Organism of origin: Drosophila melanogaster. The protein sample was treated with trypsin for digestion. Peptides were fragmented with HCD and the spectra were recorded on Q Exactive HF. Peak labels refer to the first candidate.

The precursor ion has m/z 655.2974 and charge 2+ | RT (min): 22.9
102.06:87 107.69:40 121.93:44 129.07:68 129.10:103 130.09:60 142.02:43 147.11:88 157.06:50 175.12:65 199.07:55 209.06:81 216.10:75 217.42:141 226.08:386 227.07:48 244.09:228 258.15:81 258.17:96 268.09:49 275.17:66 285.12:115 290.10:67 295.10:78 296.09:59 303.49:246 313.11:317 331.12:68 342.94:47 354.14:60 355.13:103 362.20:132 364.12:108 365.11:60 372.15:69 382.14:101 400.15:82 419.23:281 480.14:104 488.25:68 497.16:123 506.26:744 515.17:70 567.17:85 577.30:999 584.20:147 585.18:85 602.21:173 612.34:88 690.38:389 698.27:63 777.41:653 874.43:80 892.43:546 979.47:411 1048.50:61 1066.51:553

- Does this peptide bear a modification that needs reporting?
  No reportable modification.

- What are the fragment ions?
  147.11: y1
275.17: y2
362.20: y3
419.23: y4
506.26: y5
577.30: y6
690.38: y7
777.41: y8
892.43: y9
979.47: y10
1066.51: y11
244.09: b2
331.12: b3
129.10: y1-18
130.09: y1-17
258.15: y2-17
488.25: y5-18
874.43: y9-18
226.08: b2-18
227.07: b2-17
313.11: b3-18
400.15: b4-18
515.17: b5-18
602.21: b6-18
102.06: a1
216.10: a2
290.10: int(SSD)

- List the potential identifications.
  ENSSDSLASGSQK (99%)